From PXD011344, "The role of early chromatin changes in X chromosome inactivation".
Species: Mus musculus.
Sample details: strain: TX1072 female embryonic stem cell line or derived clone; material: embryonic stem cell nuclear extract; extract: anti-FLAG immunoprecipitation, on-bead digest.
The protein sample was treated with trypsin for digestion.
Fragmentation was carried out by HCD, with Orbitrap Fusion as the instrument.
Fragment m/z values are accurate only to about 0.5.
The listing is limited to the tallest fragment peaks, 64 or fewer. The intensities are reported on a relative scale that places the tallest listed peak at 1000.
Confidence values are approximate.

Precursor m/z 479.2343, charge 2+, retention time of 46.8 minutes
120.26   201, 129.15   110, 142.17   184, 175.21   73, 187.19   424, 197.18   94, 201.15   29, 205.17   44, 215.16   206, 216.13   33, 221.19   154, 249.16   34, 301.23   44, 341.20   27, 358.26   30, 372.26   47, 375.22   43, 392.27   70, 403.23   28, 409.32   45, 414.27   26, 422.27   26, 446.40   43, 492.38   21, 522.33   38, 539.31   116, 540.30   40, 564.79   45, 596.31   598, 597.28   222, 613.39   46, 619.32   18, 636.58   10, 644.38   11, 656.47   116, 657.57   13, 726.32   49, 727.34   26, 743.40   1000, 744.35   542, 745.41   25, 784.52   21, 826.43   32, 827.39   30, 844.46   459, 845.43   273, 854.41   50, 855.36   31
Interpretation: ITFGFNCR (0.99)
Modified residues: none | Monoisotopic mass: 956.4538 Da | Mass error: +0.2 ppm | Bonds covered: 6 of 7 | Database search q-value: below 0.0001 | Protein: MORC family CW-type zinc finger protein 3 (Morc3, F7BJB9) | Position in protein: 301-308 | Neutral mass: 956.454 Da | Order not fixed by the main ion series: N6-C7
Fragment annotation:
120.26: immonium F
175.21: y1
187.19: a2
197.18: b2-H2O
215.16: b2
372.26: y6++
375.22: y3-NH3
392.27: y3
522.33: y4-NH3
539.31: y4
540.30: y4 M+1
596.31: y5
597.28: y5 M+1
726.32: y6-NH3
727.34: y6-NH3 M+1
743.40: y6
744.35: y6 M+1
826.43: y7-H2O
844.46: y7
845.43: y7 M+1